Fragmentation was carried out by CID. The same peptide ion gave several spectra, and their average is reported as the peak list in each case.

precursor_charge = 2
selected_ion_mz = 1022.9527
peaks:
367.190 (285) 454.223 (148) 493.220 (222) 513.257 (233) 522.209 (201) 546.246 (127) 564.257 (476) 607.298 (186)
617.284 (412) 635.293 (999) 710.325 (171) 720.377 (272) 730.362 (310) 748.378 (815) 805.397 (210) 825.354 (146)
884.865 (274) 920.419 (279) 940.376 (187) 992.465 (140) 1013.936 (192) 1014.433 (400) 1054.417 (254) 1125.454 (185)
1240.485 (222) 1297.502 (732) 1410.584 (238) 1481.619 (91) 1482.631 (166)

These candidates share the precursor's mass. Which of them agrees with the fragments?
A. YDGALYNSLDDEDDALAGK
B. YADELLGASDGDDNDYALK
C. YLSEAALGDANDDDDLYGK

YLSEAALGDANDDDDLYGK, choice C.

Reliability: confident, 99%
Labelled peaks: y3 (367.190) | b4 (493.220) | b5-18 (546.246) | b5 (564.257) | a6 (607.298) | b6-18 (617.284) | b6 (635.293) | y6 (710.325) | a7 (720.377) | b7-18 (730.362) | b7 (748.378) | b8 (805.397) | y7 (825.354) | y17^2 (884.865) | b9 (920.419) | y8 (940.376) | parent-18^2 (1013.936) | parent-17^2 (1014.433) | y9 (1054.417) | y10 (1125.454) | y11 (1240.485) | y12 (1297.502) | y13 (1410.584) | y14 (1481.619)